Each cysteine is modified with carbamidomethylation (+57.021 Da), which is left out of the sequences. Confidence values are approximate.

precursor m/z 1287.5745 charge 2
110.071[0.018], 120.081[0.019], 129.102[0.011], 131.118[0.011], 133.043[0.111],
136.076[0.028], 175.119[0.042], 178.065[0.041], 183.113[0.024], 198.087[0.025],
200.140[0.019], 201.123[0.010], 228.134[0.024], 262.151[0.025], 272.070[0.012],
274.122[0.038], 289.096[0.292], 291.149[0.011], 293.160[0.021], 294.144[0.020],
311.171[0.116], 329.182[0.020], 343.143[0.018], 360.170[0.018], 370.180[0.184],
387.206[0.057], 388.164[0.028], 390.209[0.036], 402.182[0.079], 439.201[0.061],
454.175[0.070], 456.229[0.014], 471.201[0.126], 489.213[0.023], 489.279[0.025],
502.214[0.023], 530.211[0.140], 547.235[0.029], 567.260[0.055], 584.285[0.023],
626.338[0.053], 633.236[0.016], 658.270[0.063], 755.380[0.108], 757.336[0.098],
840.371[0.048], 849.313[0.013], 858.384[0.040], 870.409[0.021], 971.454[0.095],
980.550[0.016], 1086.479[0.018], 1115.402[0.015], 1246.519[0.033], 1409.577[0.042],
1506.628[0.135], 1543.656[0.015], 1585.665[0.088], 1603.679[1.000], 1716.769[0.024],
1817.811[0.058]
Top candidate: CILCQ[Ammonia-loss]VTLPPYCDTDEHVQSR
Confidence: 75%
What each peak is: y1 at 175.119; y2 at 262.151; y3 at 390.209; y4 at 489.279; y5 at 626.338; y6 at 755.380; y7 at 870.409; y9 at 1086.479; y10 at 1246.519; y11 at 1409.577; y12 at 1506.628; y14 at 1716.769; y15 at 1817.811; b2 at 274.122; b3 at 387.206; b4 at 547.235; b5 at 658.270; b6 at 757.336; b7 at 858.384; b7-H2O at 840.371; a1 at 133.043; internal-VT-H2O at 183.113; internal-VQ-CO at 200.140; internal-VT at 201.123; internal-VQ at 228.134; internal-CQ[Ammonia-loss] at 272.070; internal-PPYCD at 633.236; Imm-H at 110.071; Imm-Y at 136.076

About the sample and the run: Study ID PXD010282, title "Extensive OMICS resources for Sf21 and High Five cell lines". The study covers Spodoptera frugiperda and Trichoplusia ni. Sample conditions: strain: Sf21; material: cells; extract: tryptic peptides, high pH reversed-phase prefractionated; method: MaxQuant Andromeda peak list, HCD FTMS. The digestion used trypsin. The software merged each recognised isotope cluster into one peak at charge 1.